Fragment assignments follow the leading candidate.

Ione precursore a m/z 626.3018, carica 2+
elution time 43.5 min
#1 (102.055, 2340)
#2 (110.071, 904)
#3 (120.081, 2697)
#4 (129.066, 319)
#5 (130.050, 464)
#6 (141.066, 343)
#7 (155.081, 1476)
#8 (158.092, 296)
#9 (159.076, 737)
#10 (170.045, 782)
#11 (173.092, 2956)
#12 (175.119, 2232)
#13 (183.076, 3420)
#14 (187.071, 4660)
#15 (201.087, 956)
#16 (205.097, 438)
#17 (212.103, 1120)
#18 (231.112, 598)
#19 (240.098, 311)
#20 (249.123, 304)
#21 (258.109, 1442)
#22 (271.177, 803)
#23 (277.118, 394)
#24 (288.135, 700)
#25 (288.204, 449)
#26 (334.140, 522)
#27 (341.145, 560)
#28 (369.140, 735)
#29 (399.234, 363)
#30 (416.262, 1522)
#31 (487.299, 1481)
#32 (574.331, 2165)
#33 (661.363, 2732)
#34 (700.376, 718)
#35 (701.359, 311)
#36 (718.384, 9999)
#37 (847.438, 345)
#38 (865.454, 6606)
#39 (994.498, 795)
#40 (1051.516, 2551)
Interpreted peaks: 175.119 is y1 +R | 288.204 is y2 +L | 416.262 is y4 +GA | 487.299 is y5 +A | 574.331 is y6 +S | 661.363 is y7 +S | 718.384 is y8 +G | 865.454 is y9 +F | 994.498 is y10 +E | 1051.516 is y11 +G | 201.087 is b2 +EA | 258.109 is b3 +G | 158.092 is y1-NH3 | 271.177 is y2-NH3 | 399.234 is y4-NH3 | 700.376 is y8-H2O | 701.359 is y8-NH3 | 847.438 is y9-H2O | 183.076 is b2-H2O | 240.098 is b3-H2O | 369.140 is b4-H2O | 102.055 is a1 | 173.092 is a2 | 129.066 is internal AG | 141.066 is internal SA-H2O | 159.076 is internal SA | 187.071 is internal GE | 205.097 is internal FG | 249.123 is internal EF-CO | 277.118 is internal EF | 334.140 is internal GEF | 120.081 is immonium F
ID: EAGEFGSSAGALR
Chance of being right: 99%
Other possibilities: none
Modifications: none | Calculated mass: 1250.5891 Da | Precursor error: -0.1 ppm | Intensity explained: 89% | Bonds covered: 10 of 12 | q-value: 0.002 | Precursor neutral mass: 1250.589 Da

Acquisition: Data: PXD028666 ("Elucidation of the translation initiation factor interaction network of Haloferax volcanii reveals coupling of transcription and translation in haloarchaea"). organism=Haloferax volcanii. Conditions of this sample: material: cytoplasmic extract, nickel affinity eluate; extract: His6-tag co-affinity isolation, tryptic digest. The sample was digested using trypsin. Precursors were fragmented using HCD; instrument: LTQ Orbitrap Velos.